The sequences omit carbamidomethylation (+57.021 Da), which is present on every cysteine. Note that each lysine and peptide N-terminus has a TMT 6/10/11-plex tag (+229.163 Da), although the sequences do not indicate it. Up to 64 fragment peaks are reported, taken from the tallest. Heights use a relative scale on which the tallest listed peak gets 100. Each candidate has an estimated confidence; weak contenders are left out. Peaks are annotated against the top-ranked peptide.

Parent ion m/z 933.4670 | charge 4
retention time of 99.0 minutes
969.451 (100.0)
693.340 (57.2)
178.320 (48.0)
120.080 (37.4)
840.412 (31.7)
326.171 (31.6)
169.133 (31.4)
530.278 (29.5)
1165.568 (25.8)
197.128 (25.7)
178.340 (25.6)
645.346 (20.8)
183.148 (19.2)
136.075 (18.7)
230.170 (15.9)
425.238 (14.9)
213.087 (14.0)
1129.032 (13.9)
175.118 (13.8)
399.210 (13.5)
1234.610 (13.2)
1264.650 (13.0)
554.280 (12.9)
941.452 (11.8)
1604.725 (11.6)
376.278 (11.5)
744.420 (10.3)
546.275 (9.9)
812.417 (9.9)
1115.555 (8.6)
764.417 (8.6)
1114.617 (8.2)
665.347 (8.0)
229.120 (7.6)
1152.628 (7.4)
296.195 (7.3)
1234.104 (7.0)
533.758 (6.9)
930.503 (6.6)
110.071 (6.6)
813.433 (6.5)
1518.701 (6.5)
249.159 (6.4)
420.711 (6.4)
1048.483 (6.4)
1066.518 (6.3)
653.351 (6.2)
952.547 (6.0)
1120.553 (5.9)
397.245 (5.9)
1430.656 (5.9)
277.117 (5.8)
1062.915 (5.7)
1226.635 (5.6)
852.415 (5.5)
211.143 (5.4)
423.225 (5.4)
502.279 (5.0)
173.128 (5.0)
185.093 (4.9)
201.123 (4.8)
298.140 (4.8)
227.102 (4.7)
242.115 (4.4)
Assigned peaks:
- y1 +R, 175.118
- y3 +SH, 399.210
- y4 +F, 546.275
- y5 +V, 645.346
- y6 +V, 744.420
- y9 +NEQ, 1115.555
- y12 +GEE, 1430.656
- y14 +SS, 1604.725
- y15 2+ +V, 852.415
- y20 2+, 1129.032
- y22 2+ +PL, 1234.104
- b3 +DGQ, 530.278
- b4 +Y, 693.340
- b5 +F, 840.412
- b6 +E, 969.451
- b7 +P, 1066.518
- b8 +V, 1165.568
- b9 +V, 1264.650
- b7-H2O, 1048.483
- a3, 502.279
- a4, 665.347
- a5, 812.417
- a6, 941.452
- int PV-CO, 169.133
- int PL-CO, 183.148
- int PD-CO, 185.093
- int PV, 197.128
- int DL-CO, 201.123
- int PL, 211.143
- int PD, 213.087
- int EP, 227.102
- int DL, 229.120
- int FE, 277.117
- int PVV, 296.195
- int EPV, 326.171
- int PLPD, 423.225
- int EPVV, 425.238
- int PDLVE, 554.280
- int PDLVEV, 653.351
- immonium H, 110.071
- immonium F, 120.080
- immonium Y, 136.075
- tag ion, 230.170
- y22 2+ M+1, 1234.610
Candidate: DGQYFEPVVPLPDLVEVSSGEENEQVVFSHR, near certain
PTMs: only the fixed ones; Precursor error: +0.6 ppm; Bonds covered: 17 of 30; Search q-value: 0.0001; Order not shown by the fragments: D1-Q3, P10-L11, P12-E16, G20-E22, N23-Q25, S29-H30

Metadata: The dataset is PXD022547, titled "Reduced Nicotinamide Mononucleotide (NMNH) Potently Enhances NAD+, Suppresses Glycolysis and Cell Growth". The specimen is from Homo sapiens. Proteins extracted in 8 M urea, reduced, alkylated, trypsin digested 14 h, TMT sixplex labelled, pooled, desalted, HPLC fractionated; nano-LC-MS/MS on Orbitrap Fusion Lumos in data-dependent acquisition. Conditions of this sample: material: cultured cells. Enzymatic digestion was performed using trypsin. Acquisition: HCD on Orbitrap Fusion Lumos.